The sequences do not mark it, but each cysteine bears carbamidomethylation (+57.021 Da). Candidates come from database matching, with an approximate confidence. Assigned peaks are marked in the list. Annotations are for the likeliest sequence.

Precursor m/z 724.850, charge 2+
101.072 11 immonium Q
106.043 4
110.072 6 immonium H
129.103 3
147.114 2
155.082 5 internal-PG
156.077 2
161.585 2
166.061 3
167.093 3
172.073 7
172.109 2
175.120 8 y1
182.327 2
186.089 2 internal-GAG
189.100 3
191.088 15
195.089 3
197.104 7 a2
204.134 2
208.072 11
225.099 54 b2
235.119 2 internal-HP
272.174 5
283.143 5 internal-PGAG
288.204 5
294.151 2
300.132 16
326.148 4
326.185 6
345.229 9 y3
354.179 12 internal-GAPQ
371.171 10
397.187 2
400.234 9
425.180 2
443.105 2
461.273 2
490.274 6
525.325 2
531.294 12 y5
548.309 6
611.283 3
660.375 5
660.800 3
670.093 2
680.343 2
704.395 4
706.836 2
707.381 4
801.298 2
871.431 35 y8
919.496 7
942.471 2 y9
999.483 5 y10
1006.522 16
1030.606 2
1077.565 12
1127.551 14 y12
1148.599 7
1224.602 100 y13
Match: SHPGAGAPQDADVAR, probability 99%
Elemental formula: C59H93N21O22; Matched intensity: 57%; Bonds covered: 8 of 14; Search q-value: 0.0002; Species: Streptomyces rimosus; Stretches of unproven order: S1-H2, G4-A5, P8-D10, A11-D12, V13-A14

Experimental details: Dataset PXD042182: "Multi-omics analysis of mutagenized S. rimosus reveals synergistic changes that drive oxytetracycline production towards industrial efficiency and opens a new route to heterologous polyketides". Sampled organism(s): Streptomyces rimosus subsp. rimosus. Experimental condition: material: cells. Proteins were subjected to digestion with trypsin. Data were collected on Q Exactive HF. Peaks come from MaxQuant's processed lists, in which most multiply charged fragments are given as 1+.